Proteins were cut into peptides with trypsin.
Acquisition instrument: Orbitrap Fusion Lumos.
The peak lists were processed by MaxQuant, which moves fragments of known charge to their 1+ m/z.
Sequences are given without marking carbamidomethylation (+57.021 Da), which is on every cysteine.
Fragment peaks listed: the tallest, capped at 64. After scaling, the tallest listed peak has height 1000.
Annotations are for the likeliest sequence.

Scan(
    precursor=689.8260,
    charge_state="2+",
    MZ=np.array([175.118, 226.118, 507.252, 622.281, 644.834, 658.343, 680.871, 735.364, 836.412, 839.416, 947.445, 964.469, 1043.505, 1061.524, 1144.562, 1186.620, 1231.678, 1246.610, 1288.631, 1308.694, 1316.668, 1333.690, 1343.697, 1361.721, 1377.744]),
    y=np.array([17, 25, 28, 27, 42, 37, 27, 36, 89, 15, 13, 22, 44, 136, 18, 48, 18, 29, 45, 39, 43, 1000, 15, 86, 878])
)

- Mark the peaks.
  175.118 [y1]; 507.252 [y5]; 622.281 [y6]; 735.364 [y7]; 836.412 [y8]; 964.469 [y9]; 1061.524 [y10]; 947.445 [y9-NH3]; 1043.505 [y10-H2O]; 1144.562 [y11-H2O]

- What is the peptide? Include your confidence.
  ESTPQTLDSSASR
Posterior probability: 99%
Other possibilities: none

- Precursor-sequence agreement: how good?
  A theoretical m/z of 689.8259 puts the error at +0.2 ppm.